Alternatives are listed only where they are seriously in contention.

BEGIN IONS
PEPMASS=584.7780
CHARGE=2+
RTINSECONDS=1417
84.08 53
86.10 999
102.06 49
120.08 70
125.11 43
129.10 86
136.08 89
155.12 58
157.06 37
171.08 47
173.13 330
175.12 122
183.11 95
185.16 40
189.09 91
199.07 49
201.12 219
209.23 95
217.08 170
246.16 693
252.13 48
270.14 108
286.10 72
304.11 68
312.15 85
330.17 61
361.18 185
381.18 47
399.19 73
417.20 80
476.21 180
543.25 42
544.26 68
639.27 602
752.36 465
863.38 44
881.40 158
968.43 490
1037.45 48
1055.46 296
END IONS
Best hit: LSSELYDDAR (almost certain, 99%)
PTMs: none
Formula: C49H77N13O20
Precursor mass error: +0.6 ppm
Stretches of unproven order: none
Fragment matches: 86.10 = imm(L/I), 102.06 = imm(E), 136.08 = imm(Y), 173.13 = a2, 175.12 = y1, 183.11 = b2-18, 189.09 = internal SE-28, 199.07 = internal SE-18, 201.12 = b2, 217.08 = internal SE, 246.16 = y2, 270.14 = b3-18, 286.10 = internal SSE-18, 304.11 = internal SSE, 312.15 = internal SEL-18, 330.17 = internal SEL, 361.18 = y3, 399.19 = b4-18, 417.20 = b4, 476.21 = y4, 639.27 = y5, 752.36 = y6, 863.38 = y7-18, 881.40 = y7, 968.43 = y8, 1037.45 = y9-18, 1055.46 = y9

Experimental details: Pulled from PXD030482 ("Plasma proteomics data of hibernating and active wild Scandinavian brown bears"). Derived from Ursus arctos arctos. The sample: material: blood plasma (EDTA); extract: 50K MWCO filter permeate. Peptides were produced with trypsin as the protease. For these measurements the instrument was Q Exactive HF and fragmentation was done by HCD.